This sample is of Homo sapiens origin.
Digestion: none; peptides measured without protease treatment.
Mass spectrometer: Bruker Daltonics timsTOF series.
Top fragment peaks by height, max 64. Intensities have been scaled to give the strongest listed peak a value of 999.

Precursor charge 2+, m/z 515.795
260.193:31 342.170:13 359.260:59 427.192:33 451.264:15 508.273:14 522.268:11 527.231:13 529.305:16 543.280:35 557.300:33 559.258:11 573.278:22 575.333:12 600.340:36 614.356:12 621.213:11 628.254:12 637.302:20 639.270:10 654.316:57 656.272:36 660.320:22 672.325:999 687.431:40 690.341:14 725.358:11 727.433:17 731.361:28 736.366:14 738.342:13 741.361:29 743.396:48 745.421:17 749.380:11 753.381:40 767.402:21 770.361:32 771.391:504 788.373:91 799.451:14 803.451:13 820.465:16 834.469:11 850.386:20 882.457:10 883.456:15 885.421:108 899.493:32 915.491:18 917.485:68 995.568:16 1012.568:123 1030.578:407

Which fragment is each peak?
260.193 y2 +KL | 359.260 y3 +V | 745.421 y7 | 451.264 y8++ +R | 557.300 b5 | 672.325 b6 +D | 771.391 b7 +V | 899.493 b8 +K | 727.433 y7-H2O | 427.192 b4-NH3 | 654.316 b6-H2O | 753.381 b7-H2O | 882.457 b8-NH3 | 529.305 a5 | 743.396 a7 | 1030.578 precursor

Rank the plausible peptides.
ERSALDVKL, confident

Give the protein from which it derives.
Rac GTPase-activating protein 1 (RACGAP1, Q9H0H5), residues 64 to 72.